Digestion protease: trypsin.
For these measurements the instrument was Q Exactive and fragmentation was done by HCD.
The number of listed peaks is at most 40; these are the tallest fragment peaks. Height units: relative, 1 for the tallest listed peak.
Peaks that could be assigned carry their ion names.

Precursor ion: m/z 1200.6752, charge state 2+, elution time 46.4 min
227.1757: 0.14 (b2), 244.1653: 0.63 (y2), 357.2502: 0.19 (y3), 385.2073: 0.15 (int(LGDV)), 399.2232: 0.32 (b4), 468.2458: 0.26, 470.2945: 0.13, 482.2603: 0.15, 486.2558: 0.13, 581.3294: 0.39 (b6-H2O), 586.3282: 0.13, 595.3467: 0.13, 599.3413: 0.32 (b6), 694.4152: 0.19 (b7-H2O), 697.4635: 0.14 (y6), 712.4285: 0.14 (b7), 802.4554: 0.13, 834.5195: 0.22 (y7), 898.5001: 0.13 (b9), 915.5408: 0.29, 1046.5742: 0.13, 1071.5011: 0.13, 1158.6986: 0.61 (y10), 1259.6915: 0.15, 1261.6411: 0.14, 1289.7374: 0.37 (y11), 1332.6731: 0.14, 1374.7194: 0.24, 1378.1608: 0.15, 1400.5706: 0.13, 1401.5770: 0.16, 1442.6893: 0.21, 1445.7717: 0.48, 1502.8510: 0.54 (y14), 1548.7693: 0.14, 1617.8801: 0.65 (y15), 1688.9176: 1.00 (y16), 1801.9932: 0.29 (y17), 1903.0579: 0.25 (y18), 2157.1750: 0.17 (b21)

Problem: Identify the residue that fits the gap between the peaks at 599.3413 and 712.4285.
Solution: The step is 113.0872; leucine or isoleucine (L/I) has residue mass 113.0841 and matches it.

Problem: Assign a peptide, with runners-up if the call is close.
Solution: LLGDVTIAN[Deamidated]GGVMPNIHNLLLPK
Conf.: secure

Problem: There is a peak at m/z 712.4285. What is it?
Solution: What appears at m/z 712.4285 is b7, namely the first 7 residues (LLGDVTI), charge 1+.

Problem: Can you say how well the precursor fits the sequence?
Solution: With a calculated m/z of 1200.6696, the error comes to +4.7 ppm.

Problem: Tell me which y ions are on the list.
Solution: y2, y3, y6, y7, y10, y11, y14, y15, y16, y17 and y18.

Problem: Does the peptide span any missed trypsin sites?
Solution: It has none.